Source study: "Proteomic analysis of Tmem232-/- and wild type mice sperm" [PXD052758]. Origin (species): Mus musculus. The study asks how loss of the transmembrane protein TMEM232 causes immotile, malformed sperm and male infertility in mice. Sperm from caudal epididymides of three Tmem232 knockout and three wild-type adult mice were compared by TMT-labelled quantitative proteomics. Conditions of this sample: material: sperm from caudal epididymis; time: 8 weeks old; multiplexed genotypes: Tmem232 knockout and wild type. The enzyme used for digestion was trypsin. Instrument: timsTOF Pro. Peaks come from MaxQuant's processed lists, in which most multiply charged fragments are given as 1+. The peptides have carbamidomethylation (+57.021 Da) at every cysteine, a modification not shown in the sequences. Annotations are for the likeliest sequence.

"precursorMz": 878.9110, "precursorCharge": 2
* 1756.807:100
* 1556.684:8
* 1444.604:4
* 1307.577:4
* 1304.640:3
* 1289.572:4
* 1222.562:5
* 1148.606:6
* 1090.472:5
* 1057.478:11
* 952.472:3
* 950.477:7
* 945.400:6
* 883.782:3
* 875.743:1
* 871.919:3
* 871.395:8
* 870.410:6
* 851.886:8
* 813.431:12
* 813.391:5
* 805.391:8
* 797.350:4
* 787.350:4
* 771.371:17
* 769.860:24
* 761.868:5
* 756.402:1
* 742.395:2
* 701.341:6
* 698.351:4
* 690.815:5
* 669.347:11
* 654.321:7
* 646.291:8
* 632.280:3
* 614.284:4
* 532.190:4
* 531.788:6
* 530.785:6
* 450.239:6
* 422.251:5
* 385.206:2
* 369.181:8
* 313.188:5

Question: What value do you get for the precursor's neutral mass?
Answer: Take the m/z, subtract 1.00728, multiply what remains by 2, and you get 1755.807 Da.

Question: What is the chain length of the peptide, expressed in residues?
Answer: 15 amino acid residues.

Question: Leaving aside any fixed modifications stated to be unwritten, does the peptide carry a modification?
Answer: No, none.

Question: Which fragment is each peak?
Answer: 313.188 = b3 | 422.251 = a4 | 450.239 = b4 | 530.785 = b9-H2O 2+ | 532.190 = y5-H2O | 769.860 = b13 2+ | 805.391 = b14 2+ | 813.431 = b7 | 870.410 = p-NH3 2+ | 950.477 = b8 | 1057.478 = y9 | 1289.572 = y11-H2O | 1307.577 = y11 | 1756.807 = p

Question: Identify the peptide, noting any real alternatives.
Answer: ALQHSYLHKEESDAE
Reliability: 0.99

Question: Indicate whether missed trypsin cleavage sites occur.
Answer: 1; cleavage was missed after K9.

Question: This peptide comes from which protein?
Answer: Cyclin-dependent kinase 4 (Cdk4, P30285), residues 289 to 303.